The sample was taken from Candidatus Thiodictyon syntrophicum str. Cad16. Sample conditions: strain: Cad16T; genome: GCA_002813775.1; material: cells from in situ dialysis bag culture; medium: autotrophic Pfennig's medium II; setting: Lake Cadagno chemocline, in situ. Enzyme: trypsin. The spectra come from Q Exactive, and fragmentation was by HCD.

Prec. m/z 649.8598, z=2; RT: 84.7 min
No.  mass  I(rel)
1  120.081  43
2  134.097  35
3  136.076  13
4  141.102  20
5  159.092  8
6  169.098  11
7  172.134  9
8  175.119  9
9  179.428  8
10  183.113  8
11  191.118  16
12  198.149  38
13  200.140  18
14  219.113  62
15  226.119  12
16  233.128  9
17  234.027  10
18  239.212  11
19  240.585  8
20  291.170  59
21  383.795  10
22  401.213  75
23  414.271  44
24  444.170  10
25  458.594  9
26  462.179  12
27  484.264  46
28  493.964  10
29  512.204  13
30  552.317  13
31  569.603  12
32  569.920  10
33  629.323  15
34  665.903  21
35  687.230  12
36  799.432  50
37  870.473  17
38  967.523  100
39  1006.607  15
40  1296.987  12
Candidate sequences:
1. FALPAGLLDPER (very high, 99%)
Elemental formula: C60H95N15O17 | Monoisotopic mass: 1297.7030 Da | Precursor error: +1.5 ppm | Explained intensity: 52% | Backbone bonds with an ion: 7 of 11 | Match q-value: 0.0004 | Protein: Succinyldiaminopimelate transaminase (THSYN_10585, A0A2K8U708) | Position in protein: 82-93 | Neutral mass: 1297.705 Da | Order taken from the database: F1-A2, G6-L7, L8-D9, P10-E11
Peaks accounted for: Imm-F (120.081); int(PA-CO) (141.102); int(PA) (169.098); y1 (175.119); a2 (191.118); b2 (219.113); int(PAG) (226.119); y3 (401.213); y9++ (484.264); y5 (629.323); y7 (799.432); y8 (870.473); y9 (967.523)